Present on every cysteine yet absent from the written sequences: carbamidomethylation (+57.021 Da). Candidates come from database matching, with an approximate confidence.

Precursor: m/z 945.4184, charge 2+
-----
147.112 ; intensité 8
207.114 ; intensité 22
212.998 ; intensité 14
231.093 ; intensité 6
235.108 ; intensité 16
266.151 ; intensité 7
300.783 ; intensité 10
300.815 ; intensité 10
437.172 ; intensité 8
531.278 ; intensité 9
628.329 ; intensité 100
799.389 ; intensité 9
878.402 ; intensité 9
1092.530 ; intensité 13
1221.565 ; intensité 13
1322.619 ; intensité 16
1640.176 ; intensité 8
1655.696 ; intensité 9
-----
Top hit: AYSDMTELTEEESEKK
Reliability: 90%
Alternative assignments: nothing close
Modified residues: none
Chemical formula: C78H124N18O34S
Bonds covered: 7 of 15
Protein: Regulator of microtubule dynamics protein 3 (Rmdn3, Q66H15)
Species: Rattus norvegicus
Residues whose order the peaks leave open: A1-Y2, S3-D4, L8-T9, E10-K15
Assigned peaks: 207.114 a2, 1322.619 y11, 235.108 b2, 1092.530 y9, 1221.565 y10, 878.402 y7, 1655.696 y14, 437.172 b4, 147.112 y1

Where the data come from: Sample origin: Rattus norvegicus. The protease used was trypsin. The measurements used Q Exactive as the mass spectrometer and HCD for fragmentation.